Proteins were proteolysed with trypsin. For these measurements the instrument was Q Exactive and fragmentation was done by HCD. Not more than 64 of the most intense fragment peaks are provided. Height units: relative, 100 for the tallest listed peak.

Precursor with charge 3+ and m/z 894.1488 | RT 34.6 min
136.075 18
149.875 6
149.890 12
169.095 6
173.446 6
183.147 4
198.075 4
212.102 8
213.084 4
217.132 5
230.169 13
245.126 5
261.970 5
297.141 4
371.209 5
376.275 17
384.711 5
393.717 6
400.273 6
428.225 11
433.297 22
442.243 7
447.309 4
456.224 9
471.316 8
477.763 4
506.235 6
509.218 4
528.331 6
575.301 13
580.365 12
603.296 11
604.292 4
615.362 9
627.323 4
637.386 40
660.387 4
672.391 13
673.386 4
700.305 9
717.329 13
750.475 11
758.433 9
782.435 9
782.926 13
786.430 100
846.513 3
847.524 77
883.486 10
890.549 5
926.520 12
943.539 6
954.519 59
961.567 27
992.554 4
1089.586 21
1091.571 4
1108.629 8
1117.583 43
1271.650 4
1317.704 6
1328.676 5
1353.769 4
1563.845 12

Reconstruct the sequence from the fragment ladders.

The neutral mass is 2679.425 Da for the 3+ precursor at m/z 894.1488.

y fragments, read from the C-terminus, starting with one water and one proton (19.018):
y1 376.275: +357.257 = K(+229.16)
y2 433.297: +57.022 = G
y3 580.365: +147.068 = F
y4 637.386: +57.021 = G
y5 750.475: +113.089 = L/I
y6 847.524: +97.049 = P
y7 961.567: +114.043 = N
y8 1108.629: +147.062 = F
y ion 1563.845: +455.216 = residues left unassigned
From the last y ion to the intact peptide (MH+): 1116.59 = residues left unassigned

Stepping through the b ions from the N-terminus, beginning from a proton (1.007):
b2 400.273: +399.266 = perhaps A + V, or G + L/I, after taking off the terminal +229.16 (order unknown)
b3 471.316: +71.043 = A
b4 528.331: +57.015 = G
b5 615.362: +87.031 = S
b6 672.391: +57.029 = G
b7 786.430: +114.039 = N
b8 883.486: +97.056 = P
b9 954.519: +71.033 = A
b10 1117.583: +163.064 = Y
b12 1271.650: +154.067 = perhaps G + P (order unknown)
b13 1328.676: +57.026 = G

From b 1328.676, y 1108.629 and the neutral mass: 244.13 = perhaps F + P, or L/I + M (order unknown)

These singly charged ions give only part of the sequence: [399.266 Da]AGSGNPAY[154.067 Da]G[244.13 Da]FNPLGFGK[TMT6plex]. I and L are not distinguished.

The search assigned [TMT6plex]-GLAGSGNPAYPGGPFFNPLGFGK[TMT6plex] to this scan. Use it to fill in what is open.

[TMT6plex]-GL accounts for the 399.266 gap (calc. 399.268).
PG accounts for the 154.067 gap (calc. 154.074).
PF accounts for the 244.13 gap (calc. 244.121).
Total: 2679.422 Da calculated, 2679.425 Da from the precursor.

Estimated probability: 0.99
Peak annotations:
| m/z | ion |
|---|---|
| 376.28 | y1 |
| 433.30 | y2 |
| 580.37 | y3 |
| 637.39 | y4 |
| 750.48 | y5 |
| 847.52 | y6 |
| 961.57 | y7 |
| 1108.63 | y8 |
| 1563.85 | y13 |
| 782.44 | y13++ |
| 400.27 | b2 |
| 471.32 | b3 |
| 528.33 | b4 |
| 615.36 | b5 |
| 672.39 | b6 |
| 786.43 | b7 |
| 883.49 | b8 |
| 954.52 | b9 |
| 1117.58 | b10 |
| 1271.65 | b12 |
| 1328.68 | b13 |
| 758.43 | a7 |
| 926.52 | a9 |
| 1089.59 | a10 |
| 169.10 | internal-PA |
| 212.10 | internal-NP |
| 217.13 | internal-PF-CO |
| 245.13 | internal-PF |
| 456.22 | internal-PGGPF |
| 506.24 | internal-PFFN |
| 136.08 | imm(Y) |
| 230.17 | whole tag |